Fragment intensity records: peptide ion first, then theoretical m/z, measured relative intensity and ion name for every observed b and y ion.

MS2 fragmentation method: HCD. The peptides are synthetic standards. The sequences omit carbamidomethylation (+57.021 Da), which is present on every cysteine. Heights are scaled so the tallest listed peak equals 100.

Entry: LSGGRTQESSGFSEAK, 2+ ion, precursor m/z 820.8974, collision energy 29
m/z 147.11; intensity 45; annotation y1
m/z 218.15; intensity 95; annotation y2
m/z 434.22; intensity 33; annotation y4
m/z 581.29; intensity 11; annotation y5
m/z 604.29; intensity 12; annotation b12^2
m/z 700.37; intensity 9; annotation b7
m/z 712.33; intensity 15; annotation b14^2
m/z 764.36; intensity 15; annotation y15^2
m/z 812.38; intensity 100; annotation y8
m/z 829.42; intensity 33; annotation b8
m/z 1003.48; intensity 12; annotation b10
m/z 1060.50; intensity 20; annotation b11
m/z 1207.57; intensity 33; annotation b12
m/z 1423.64; intensity 76; annotation b14
m/z 1494.68; intensity 32; annotation b15

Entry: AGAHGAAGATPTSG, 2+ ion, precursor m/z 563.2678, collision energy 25
m/z 163.07; intensity 16; annotation y2
m/z 361.17; intensity 94; annotation y4
m/z 383.19; intensity 10; annotation b10^2
m/z 431.71; intensity 6; annotation b11^2
m/z 462.22; intensity 13; annotation y5
m/z 482.24; intensity 15; annotation b12^2
m/z 525.75; intensity 9; annotation b13^2
m/z 536.26; intensity 11; annotation b7
m/z 664.32; intensity 18; annotation b9
m/z 765.36; intensity 100; annotation b10
m/z 963.46; intensity 8; annotation b12

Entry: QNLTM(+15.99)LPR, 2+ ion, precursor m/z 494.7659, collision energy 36
m/z 175.12; intensity 32; annotation y1
m/z 243.11; intensity 24; annotation b2
m/z 272.17; intensity 100; annotation y2
m/z 317.17; intensity 7; annotation y5^2
m/z 356.19; intensity 7; annotation b3
m/z 385.26; intensity 66; annotation y3
m/z 532.29; intensity 55; annotation y4
m/z 633.34; intensity 90; annotation y5
m/z 746.42; intensity 32; annotation y6
m/z 860.47; intensity 11; annotation y7

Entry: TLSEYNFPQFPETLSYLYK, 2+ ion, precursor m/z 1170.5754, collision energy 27
m/z 147.11; intensity 2; annotation y1
m/z 215.14; intensity 4; annotation b2
m/z 302.17; intensity 2; annotation b3
m/z 310.18; intensity 6; annotation y2
m/z 423.26; intensity 5; annotation y3
m/z 431.21; intensity 5; annotation b4
m/z 586.32; intensity 4; annotation y4
m/z 594.28; intensity 4; annotation b5
m/z 708.32; intensity 6; annotation b6
m/z 743.38; intensity 9; annotation y12^2
m/z 786.44; intensity 4; annotation y6
m/z 816.92; intensity 4; annotation y13^2
m/z 855.39; intensity 22; annotation b7
m/z 873.94; intensity 1; annotation y14^2
m/z 887.49; intensity 4; annotation y7
m/z 952.44; intensity 1; annotation b8
m/z 955.47; intensity 1; annotation y15^2
m/z 1016.53; intensity 1; annotation y8
m/z 1063.51; intensity 3; annotation y17^2
m/z 1080.50; intensity 2; annotation b9
m/z 1113.58; intensity 41; annotation y9
m/z 1227.57; intensity 6; annotation b10
m/z 1260.65; intensity 13; annotation y10
m/z 1324.62; intensity 1; annotation b11
m/z 1388.71; intensity 3; annotation y11
m/z 1485.76; intensity 100; annotation y12
m/z 1632.83; intensity 12; annotation y13
m/z 1667.80; intensity 1; annotation b14
m/z 1746.87; intensity 7; annotation y14
m/z 1909.94; intensity 2; annotation y15

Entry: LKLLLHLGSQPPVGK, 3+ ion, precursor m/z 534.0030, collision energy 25
m/z 147.11; intensity 2; annotation y1
m/z 204.13; intensity 4; annotation y2
m/z 242.19; intensity 19; annotation b2
m/z 249.16; intensity 1; annotation y5^2
m/z 355.27; intensity 3; annotation b3
m/z 359.75; intensity 7; annotation b6^2
m/z 400.26; intensity 2; annotation y4
m/z 416.29; intensity 6; annotation b7^2
m/z 441.76; intensity 5; annotation y9^2
m/z 468.35; intensity 2; annotation b4
m/z 488.32; intensity 1; annotation b9^2
m/z 497.31; intensity 14; annotation y5
m/z 510.29; intensity 9; annotation y10^2
m/z 552.35; intensity 8; annotation b10^2
m/z 566.83; intensity 7; annotation y11^2
m/z 581.44; intensity 1; annotation b5
m/z 600.88; intensity 2; annotation b11^2
m/z 623.37; intensity 14; annotation y12^2
m/z 625.37; intensity 1; annotation y6
m/z 649.40; intensity 1; annotation b12^2
m/z 679.91; intensity 100; annotation y13^2
m/z 698.94; intensity 1; annotation b13^2
m/z 718.50; intensity 5; annotation b6
m/z 727.45; intensity 2; annotation b14^2
m/z 743.96; intensity 11; annotation y14^2
m/z 769.42; intensity 12; annotation y8
m/z 882.50; intensity 5; annotation y9
m/z 1019.56; intensity 1; annotation y10
m/z 1103.69; intensity 1; annotation b10

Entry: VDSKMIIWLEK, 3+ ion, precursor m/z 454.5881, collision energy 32
m/z 147.11; intensity 38; annotation y1
m/z 215.10; intensity 21; annotation b2
m/z 276.16; intensity 57; annotation y2
m/z 389.24; intensity 63; annotation y3
m/z 394.22; intensity 2; annotation b7^2
m/z 430.23; intensity 12; annotation b4
m/z 530.81; intensity 14; annotation y8^2
m/z 561.27; intensity 31; annotation b5
m/z 574.33; intensity 12; annotation y9^2
m/z 575.32; intensity 100; annotation y4
m/z 631.84; intensity 25; annotation y10^2
m/z 674.35; intensity 44; annotation b6
m/z 688.40; intensity 52; annotation y5
m/z 787.44; intensity 10; annotation b7
m/z 801.49; intensity 43; annotation y6
m/z 932.53; intensity 55; annotation y7
m/z 1060.62; intensity 2; annotation y8

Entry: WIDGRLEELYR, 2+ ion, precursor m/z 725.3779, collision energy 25
m/z 175.12; intensity 16; annotation y1
m/z 300.17; intensity 3; annotation b2
m/z 338.18; intensity 2; annotation y2
m/z 415.20; intensity 1; annotation b3
m/z 451.27; intensity 13; annotation y3
m/z 489.77; intensity 1; annotation y7^2
m/z 500.25; intensity 1; annotation b8^2
m/z 518.28; intensity 100; annotation y8^2
m/z 556.79; intensity 1; annotation b9^2
m/z 575.80; intensity 7; annotation y9^2
m/z 580.31; intensity 10; annotation y4
m/z 628.32; intensity 3; annotation b5
m/z 632.34; intensity 1; annotation y10^2
m/z 638.32; intensity 1; annotation b10^2
m/z 709.35; intensity 2; annotation y5
m/z 741.40; intensity 1; annotation b6
m/z 822.44; intensity 4; annotation y6
m/z 870.45; intensity 7; annotation b7
m/z 999.49; intensity 10; annotation b8
m/z 1112.57; intensity 4; annotation b9
m/z 1150.59; intensity 1; annotation y9
m/z 1275.64; intensity 9; annotation b10

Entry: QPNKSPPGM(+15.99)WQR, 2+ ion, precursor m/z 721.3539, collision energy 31
m/z 175.12; intensity 16; annotation y1
m/z 226.12; intensity 25; annotation b2
m/z 303.18; intensity 4; annotation y2
m/z 444.21; intensity 7; annotation y7^2
m/z 608.80; intensity 4; annotation y10^2
m/z 693.31; intensity 5; annotation y5
m/z 790.37; intensity 11; annotation y6
m/z 887.42; intensity 100; annotation y7
m/z 974.45; intensity 30; annotation y8
m/z 1102.55; intensity 6; annotation y9
m/z 1216.59; intensity 13; annotation y10

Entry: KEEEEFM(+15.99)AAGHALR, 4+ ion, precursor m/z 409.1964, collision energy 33
m/z 175.12; intensity 64; annotation y1
m/z 180.12; intensity 1; annotation y3^2
m/z 185.11; intensity 1; annotation y5^3
m/z 248.65; intensity 63; annotation y4^2
m/z 258.14; intensity 15; annotation b2
m/z 277.16; intensity 60; annotation y5^2
m/z 281.48; intensity 1; annotation y8^3
m/z 288.20; intensity 31; annotation y2
m/z 312.68; intensity 74; annotation y6^2
m/z 330.50; intensity 7; annotation y9^3
m/z 348.20; intensity 100; annotation y7^2
m/z 359.24; intensity 88; annotation y3
m/z 387.19; intensity 18; annotation b3
m/z 421.72; intensity 35; annotation y8^2
m/z 495.25; intensity 5; annotation y9^2
m/z 496.30; intensity 24; annotation y4
m/z 516.23; intensity 25; annotation b4
m/z 553.32; intensity 85; annotation y5
m/z 624.36; intensity 47; annotation y6
m/z 645.27; intensity 34; annotation b5
m/z 695.39; intensity 29; annotation y7
m/z 792.34; intensity 12; annotation b6

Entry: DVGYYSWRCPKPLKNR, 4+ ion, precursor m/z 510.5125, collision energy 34
m/z 175.12; intensity 13; annotation y1
m/z 209.13; intensity 1; annotation y3^2
m/z 215.10; intensity 23; annotation b2
m/z 265.67; intensity 1; annotation y4^2
m/z 272.12; intensity 4; annotation b3
m/z 289.16; intensity 2; annotation y2
m/z 314.20; intensity 20; annotation y5^2
m/z 378.25; intensity 1; annotation y6^2
m/z 417.26; intensity 6; annotation y3
m/z 426.77; intensity 1; annotation y7^2
m/z 452.26; intensity 1; annotation y10^3
m/z 481.27; intensity 5; annotation y11^3
m/z 506.79; intensity 2; annotation y8^2
m/z 530.34; intensity 5; annotation y4
m/z 535.62; intensity 16; annotation y12^3
m/z 584.84; intensity 3; annotation y9^2
m/z 589.98; intensity 9; annotation y13^3
m/z 608.98; intensity 100; annotation y14^3
m/z 627.39; intensity 42; annotation y5
m/z 642.01; intensity 1; annotation y15^3
m/z 677.88; intensity 5; annotation y10^2
m/z 721.40; intensity 17; annotation y11^2
m/z 755.49; intensity 1; annotation y6
m/z 802.93; intensity 19; annotation y12^2
m/z 852.54; intensity 1; annotation y7
m/z 912.97; intensity 1; annotation y14^2
m/z 1012.57; intensity 1; annotation y8

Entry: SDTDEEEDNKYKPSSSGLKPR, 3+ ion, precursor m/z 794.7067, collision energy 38
m/z 175.12; intensity 6; annotation y1
m/z 203.07; intensity 26; annotation b2
m/z 272.17; intensity 12; annotation y2
m/z 304.11; intensity 4; annotation b3
m/z 400.27; intensity 5; annotation y3
m/z 419.14; intensity 4; annotation b4
m/z 464.76; intensity 12; annotation y9^2
m/z 513.35; intensity 3; annotation y4
m/z 528.81; intensity 3; annotation y10^2
m/z 548.18; intensity 3; annotation b5
m/z 570.37; intensity 8; annotation y5
m/z 731.41; intensity 4; annotation y13^2
m/z 744.44; intensity 13; annotation y7
m/z 831.47; intensity 17; annotation y8
m/z 917.97; intensity 4; annotation y16^2
m/z 928.52; intensity 100; annotation y9
m/z 1056.62; intensity 17; annotation y10
m/z 1219.68; intensity 12; annotation y11

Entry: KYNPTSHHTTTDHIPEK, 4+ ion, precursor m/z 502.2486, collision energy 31
m/z 136.07; intensity 19; annotation immonium Y
m/z 147.11; intensity 22; annotation y1
m/z 276.16; intensity 9; annotation y2
m/z 292.17; intensity 4; annotation b2
m/z 312.18; intensity 11; annotation y5^2
m/z 369.69; intensity 1; annotation y6^2
m/z 373.21; intensity 100; annotation y3
m/z 393.53; intensity 8; annotation y10^3
m/z 406.21; intensity 5; annotation b3
m/z 420.22; intensity 1; annotation y7^2
m/z 439.22; intensity 4; annotation y11^3
m/z 470.74; intensity 4; annotation y8^2
m/z 483.23; intensity 4; annotation b8^2
m/z 486.29; intensity 15; annotation y4
m/z 501.91; intensity 11; annotation y13^3
m/z 503.26; intensity 1; annotation b4
m/z 507.57; intensity 16; annotation b13^3
m/z 521.26; intensity 11; annotation y9^2
m/z 533.76; intensity 3; annotation b9^2
m/z 534.26; intensity 23; annotation y14^3
m/z 545.26; intensity 4; annotation b14^3
m/z 572.28; intensity 3; annotation y15^3
m/z 589.79; intensity 7; annotation y10^2
m/z 620.63; intensity 5; annotation b16^3
m/z 623.35; intensity 4; annotation y5
m/z 626.63; intensity 3; annotation y16^3
m/z 634.80; intensity 2; annotation b11^2
m/z 658.32; intensity 4; annotation y11^2
m/z 691.34; intensity 5; annotation b6
m/z 692.32; intensity 42; annotation b12^2
m/z 701.84; intensity 6; annotation y12^2
m/z 760.85; intensity 34; annotation b13^2
m/z 800.89; intensity 22; annotation y14^2
m/z 817.39; intensity 5; annotation b14^2
m/z 828.40; intensity 11; annotation b7
m/z 839.43; intensity 5; annotation y7
m/z 940.47; intensity 4; annotation y8
m/z 1041.52; intensity 1; annotation y9
m/z 1178.58; intensity 1; annotation y10